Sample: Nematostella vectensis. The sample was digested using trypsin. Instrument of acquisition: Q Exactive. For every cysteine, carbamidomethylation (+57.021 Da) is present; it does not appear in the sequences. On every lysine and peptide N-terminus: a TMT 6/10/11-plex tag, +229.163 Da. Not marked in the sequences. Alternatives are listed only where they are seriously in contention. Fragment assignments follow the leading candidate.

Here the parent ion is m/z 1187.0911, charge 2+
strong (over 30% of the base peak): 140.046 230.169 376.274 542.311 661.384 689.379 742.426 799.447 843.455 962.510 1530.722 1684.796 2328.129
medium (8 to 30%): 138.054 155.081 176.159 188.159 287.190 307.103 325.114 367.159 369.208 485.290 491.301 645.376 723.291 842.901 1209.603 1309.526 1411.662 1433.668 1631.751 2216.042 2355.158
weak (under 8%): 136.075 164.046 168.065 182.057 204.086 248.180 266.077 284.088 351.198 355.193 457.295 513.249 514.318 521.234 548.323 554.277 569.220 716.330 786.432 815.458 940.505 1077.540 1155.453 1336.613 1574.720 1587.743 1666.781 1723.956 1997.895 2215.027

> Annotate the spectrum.
y1 +K = 376.27 | y2 +D = 491.30 | y3 +G = 548.32 | y4 +P = 645.38 | y5 +P = 742.43 | y6 +G = 799.45 | y7 +Y = 962.51 | y8 +D = 1077.54 | y11 +GDS = 1336.61 | y12 +P = 1433.67 | y13 +P = 1530.72 | y14 +G = 1587.74 | y15 +P = 1684.80 | y15^2+ = 842.90 | b1 +G = 287.19 | b3 +PT = 485.29 | b4 +G = 542.31 | b5 +F = 689.38 | b6 +P = 786.43 | b7 +G = 843.46 | b8 +P = 940.51 | b11 +PGD = 1209.60 | b13 +SD = 1411.66 | b14 +Y = 1574.72 | b15 +G = 1631.75 | b19 = 1997.90 | y15-H2O = 1666.78 | a3 = 457.30 | a4 = 514.32 | a5 = 661.38 | a7 = 815.46 | PG internal = 155.08 | PPGD internal = 367.16 | PGPPGD internal = 521.23 | PPGDSD internal = 569.22 | immonium Y = 136.08 | cleaved tag = 230.17

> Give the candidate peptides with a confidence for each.
GPTGFPGPPGDSDYGPPGDK
P(correct): 99%
Not ruled out: n/a

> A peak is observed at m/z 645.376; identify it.
m/z 645.376 = y4; the last 4 residues (PGDK), charge 1+.

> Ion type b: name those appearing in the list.
b1, b3, b4, b5, b6, b7, b8, b11, b13, b14, b15 and b19.

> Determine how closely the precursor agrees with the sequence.
Referenced to the computed m/z of 1187.0918, the error is -0.6 ppm.

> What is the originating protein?
Collagen IV NC1 domain-containing protein (V9GW22), residues 471 to 490.